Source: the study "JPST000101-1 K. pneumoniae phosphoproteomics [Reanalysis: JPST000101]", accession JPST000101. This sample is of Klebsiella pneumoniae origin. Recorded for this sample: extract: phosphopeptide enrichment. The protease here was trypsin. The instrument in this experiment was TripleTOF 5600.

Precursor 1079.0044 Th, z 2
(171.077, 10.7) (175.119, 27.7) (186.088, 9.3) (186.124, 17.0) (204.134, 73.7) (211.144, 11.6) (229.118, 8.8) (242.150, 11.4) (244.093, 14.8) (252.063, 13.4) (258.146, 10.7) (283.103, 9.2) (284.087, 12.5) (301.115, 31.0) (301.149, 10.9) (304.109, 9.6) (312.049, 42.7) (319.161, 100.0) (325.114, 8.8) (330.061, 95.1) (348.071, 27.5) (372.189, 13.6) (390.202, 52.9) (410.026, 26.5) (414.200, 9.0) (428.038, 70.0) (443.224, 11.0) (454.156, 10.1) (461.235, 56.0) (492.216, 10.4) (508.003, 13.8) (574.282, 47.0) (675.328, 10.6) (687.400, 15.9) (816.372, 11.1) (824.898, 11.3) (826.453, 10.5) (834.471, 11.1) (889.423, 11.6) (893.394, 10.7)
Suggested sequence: STDGQDFDLDASAFLLAAN(+0.98)GK
ID confidence: 0.65
Competing matches: other, probability 0.35
Peak identities: 204.134 y(2), 319.161 y(3), 390.202 y(4), 461.235 y(5), 687.400 y(7), 834.471 y(8), 186.124 y(2)-H2O, 301.149 y(3)-H2O, 372.189 y(4)-H2O, 171.077 b(2)-H2O, 244.093 internal AN(+0.98)G, 301.115 internal DGQ